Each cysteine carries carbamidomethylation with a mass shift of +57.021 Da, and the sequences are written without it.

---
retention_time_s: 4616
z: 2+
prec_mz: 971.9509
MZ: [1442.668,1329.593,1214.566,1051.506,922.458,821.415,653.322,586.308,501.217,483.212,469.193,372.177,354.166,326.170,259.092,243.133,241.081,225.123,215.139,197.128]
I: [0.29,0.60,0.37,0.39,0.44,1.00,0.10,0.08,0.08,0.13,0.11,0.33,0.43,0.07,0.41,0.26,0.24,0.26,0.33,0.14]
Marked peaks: 653.322 = y6, 821.415 = y8, 922.458 = y9, 1051.506 = y10, 1214.566 = y11, 1329.593 = y12, 1442.668 = y13, 243.133 = b2, 372.177 = b3, 501.217 = b4, 225.123 = b2-H2O, 354.166 = b3-H2O, 483.212 = b4-H2O, 215.139 = a2, 241.081 = internal-EE-H2O, 259.092 = internal-EE
Rank 1: ELEELDYETPANSGFTK
How sure: high
Elemental formula: C85H127N19O33
Backbone bonds with an ion: 9 of 16
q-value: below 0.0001
Protein: 30S ribosomal protein S2 (rpsB, A0ACD4B1K3)
Protein positions: 116-132
Order not fixed by the main ion series: E1-L2, P10-A11, N12-K17

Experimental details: Sample: Microbacterium sp. Enzyme: trypsin. Data acquired on Q Exactive HF.